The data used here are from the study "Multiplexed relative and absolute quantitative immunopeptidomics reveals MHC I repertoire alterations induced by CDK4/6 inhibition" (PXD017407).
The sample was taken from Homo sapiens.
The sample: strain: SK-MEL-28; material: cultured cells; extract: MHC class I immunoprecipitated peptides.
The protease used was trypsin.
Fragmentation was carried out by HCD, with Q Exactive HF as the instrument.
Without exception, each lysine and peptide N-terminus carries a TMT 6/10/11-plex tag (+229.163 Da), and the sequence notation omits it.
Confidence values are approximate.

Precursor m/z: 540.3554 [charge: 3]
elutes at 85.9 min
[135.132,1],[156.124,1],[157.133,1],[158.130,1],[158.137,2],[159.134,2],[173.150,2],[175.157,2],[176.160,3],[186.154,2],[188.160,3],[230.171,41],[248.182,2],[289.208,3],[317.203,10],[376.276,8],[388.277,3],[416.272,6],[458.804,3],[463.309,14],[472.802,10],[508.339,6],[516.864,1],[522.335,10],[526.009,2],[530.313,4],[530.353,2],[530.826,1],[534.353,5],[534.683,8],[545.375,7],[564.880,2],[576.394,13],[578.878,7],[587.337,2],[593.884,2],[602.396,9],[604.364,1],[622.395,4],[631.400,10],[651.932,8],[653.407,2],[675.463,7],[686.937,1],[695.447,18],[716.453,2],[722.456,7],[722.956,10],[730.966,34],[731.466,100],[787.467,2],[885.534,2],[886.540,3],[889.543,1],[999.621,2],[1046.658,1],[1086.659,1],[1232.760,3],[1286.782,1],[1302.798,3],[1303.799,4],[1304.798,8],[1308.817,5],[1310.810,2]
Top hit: SVNGKVLSK
Assignment confidence: near certain, 99%
Explained intensity: 41%
Backbone bonds with an ion: 8 of 8
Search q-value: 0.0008
Observed mass: 1618.044 Da
Interpreted peaks: 230.171 -> intact tag | 463.309 -> y2 | 576.394 -> y3 | 522.335 -> b6²⁺ | 317.203 -> b1 | 472.802 -> b5²⁺ | 602.396 -> y7²⁺ | 376.276 -> y1 | 651.932 -> y8²⁺ | 534.683 -> precursor-NH3³⁺ | 578.878 -> b7²⁺ | 675.463 -> y4 | 545.375 -> y6²⁺ | 416.272 -> b2 | 534.353 -> precursor-H2O³⁺ | 622.395 -> b8²⁺ | 530.313 -> b3 | 388.277 -> a2 | 289.208 -> a1 | 593.884 -> y7-NH3²⁺ | 587.337 -> b4 | 516.864 -> y5²⁺